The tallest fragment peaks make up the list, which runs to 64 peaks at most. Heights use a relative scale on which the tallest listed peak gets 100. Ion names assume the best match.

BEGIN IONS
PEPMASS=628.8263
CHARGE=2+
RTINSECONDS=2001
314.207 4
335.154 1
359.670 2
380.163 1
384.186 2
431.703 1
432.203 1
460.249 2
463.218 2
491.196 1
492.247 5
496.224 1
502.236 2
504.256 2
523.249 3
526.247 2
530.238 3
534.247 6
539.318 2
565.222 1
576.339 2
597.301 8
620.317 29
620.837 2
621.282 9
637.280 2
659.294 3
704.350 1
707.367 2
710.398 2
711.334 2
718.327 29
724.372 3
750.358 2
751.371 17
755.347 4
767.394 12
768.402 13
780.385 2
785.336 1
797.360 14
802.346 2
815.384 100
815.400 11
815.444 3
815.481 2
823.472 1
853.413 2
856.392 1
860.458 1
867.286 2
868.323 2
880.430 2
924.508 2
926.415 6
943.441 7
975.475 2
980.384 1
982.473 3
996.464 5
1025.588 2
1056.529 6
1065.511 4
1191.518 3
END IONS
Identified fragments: 335.154 -> y(2) | 534.247 -> y(4) | 621.282 -> y(5) | 718.327 -> y(6) | 359.670 -> y(6)²⁺ | 815.384 -> y(7) | 943.441 -> y(8) | 1056.529 -> y(9) | 314.207 -> b(3) | 539.318 -> b(5) | 797.360 -> y(7)-H2O | 926.415 -> y(8)-NH3 | 463.218 -> y(8)-H2O²⁺ | 1065.511 -> b(10)-NH3 | 620.317 -> parent-NH3²⁺ | 384.186 -> internal-PSAQ
Likeliest peptide: SILQPPSAQC(+57.02)R - 99%
Cleavages seen: 7 of 10
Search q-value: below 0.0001
Source protein: Multiple inositol polyphosphate phosphatase 1 (LOC116055165, A0A8C9ZC02)
Protein positions: 65-75
Measured neutral mass: 1255.638 Da

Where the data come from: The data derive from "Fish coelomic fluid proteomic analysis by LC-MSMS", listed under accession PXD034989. The enzyme used for digestion was trypsin. Analysis was carried out on timsTOF Pro.